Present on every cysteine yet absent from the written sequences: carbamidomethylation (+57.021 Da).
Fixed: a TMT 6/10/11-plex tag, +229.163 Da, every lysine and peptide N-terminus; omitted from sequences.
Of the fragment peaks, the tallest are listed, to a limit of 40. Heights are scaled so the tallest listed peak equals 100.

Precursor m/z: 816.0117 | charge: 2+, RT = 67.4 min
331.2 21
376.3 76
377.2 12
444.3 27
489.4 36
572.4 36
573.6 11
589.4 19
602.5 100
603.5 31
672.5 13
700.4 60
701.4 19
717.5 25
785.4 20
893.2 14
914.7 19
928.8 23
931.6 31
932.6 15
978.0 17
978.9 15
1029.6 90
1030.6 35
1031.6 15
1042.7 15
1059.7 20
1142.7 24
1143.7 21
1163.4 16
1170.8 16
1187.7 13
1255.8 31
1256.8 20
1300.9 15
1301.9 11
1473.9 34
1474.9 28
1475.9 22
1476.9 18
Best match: TLQQLTDLIK
Match probability: 99%
PTMs: only the fixed ones | Molecular formula: C68[13C]8H133N15[15N]2O21 | Calculated monoisotopic mass: 1630.0071 Da | Share of listed intensity explained: 73% | Bonds covered: 8 of 9 | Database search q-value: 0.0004 | From protein: Uncharacterized protein (PECAL_3P24740, A0A8J2WZL2) | Residues: 792-801 | Protein's organism: Pelagomonas calceolata | Measured neutral mass: 1630.009 Da | Residues the ladder does not order: L5-T6
Fragment assignments: 376.3 (y1) | 489.4 (y2) | 602.5 (y3) | 717.5 (y4) | 931.6 (y6) | 1059.7 (y7) | 1187.7 (y8) | 1300.9 (y9) | 331.2 (b1) | 444.3 (b2) | 572.4 (b3) | 700.4 (b4) | 1029.6 (b7) | 1142.7 (b8) | 1255.8 (b9) | 1042.7 (y7-NH3) | 377.2 (y1 isotope) | 573.6 (b3 isotope) | 603.5 (y3 isotope) | 701.4 (b4 isotope) | 932.6 (y6 isotope) | 1030.6 (b7 isotope) | 1143.7 (b8 isotope) | 1256.8 (b9 isotope) | 1301.9 (y9 isotope)

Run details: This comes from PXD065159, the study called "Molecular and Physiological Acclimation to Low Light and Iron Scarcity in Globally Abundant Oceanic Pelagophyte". The sample analysed here came from Pelagomonas calceolata. Experimental condition: strain: CCMP1756; material: cells; medium: Aquil synthetic seawater; mixed conditions: iron replete, deplete and resupply at high and low light, day and night, plus pooled reference; fraction: 9. Proteins were proteolysed with trypsin. Setup: LTQ Orbitrap Velos, CID. MS2 resolution: low (0.5 m/z tolerance).